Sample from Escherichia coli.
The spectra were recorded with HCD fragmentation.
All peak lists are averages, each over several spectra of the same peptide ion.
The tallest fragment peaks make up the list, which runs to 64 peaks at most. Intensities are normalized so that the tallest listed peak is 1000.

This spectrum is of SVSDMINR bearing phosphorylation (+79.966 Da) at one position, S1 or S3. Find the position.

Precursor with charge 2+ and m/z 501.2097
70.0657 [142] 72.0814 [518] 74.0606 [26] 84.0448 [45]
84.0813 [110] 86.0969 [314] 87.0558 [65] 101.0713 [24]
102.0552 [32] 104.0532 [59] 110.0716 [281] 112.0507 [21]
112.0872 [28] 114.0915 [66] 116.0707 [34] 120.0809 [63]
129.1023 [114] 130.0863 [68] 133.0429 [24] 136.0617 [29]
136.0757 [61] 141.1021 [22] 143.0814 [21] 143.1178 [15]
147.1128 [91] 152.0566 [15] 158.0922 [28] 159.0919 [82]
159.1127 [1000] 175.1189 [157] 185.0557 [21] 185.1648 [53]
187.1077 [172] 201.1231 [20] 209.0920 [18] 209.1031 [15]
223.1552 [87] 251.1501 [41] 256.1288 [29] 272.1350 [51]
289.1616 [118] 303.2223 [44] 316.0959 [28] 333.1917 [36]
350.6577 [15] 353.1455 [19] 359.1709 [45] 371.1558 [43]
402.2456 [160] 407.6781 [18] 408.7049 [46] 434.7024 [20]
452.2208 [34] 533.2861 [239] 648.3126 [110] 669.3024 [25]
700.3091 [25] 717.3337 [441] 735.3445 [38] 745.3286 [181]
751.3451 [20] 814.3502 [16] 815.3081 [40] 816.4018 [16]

On the basis of b2 at 187.1077 and y6 at 815.3081, the site that fits is S3, not S1. Site: S3. Peptide: SVS(+79.97)DMINR.

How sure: 99%
Ion assignments:
y1	175.1189
y2	289.1616
y3	402.2456
y4	533.2861
y5	648.3126
y6	815.3081
b2	187.1077
y1-17	158.0922
y2-17	272.1350
y6-98	717.3337
y6-98(2+)	359.1709
y7-98	816.4018
y7-98(2+)	408.7049
b3-98	256.1288
b4-98	371.1558
a2	159.1127
precursor-98(2+)	452.2208
immonium V	72.0814
immonium L/I	86.0969
immonium N	87.0558
immonium M	104.0532
immonium R-17	112.0872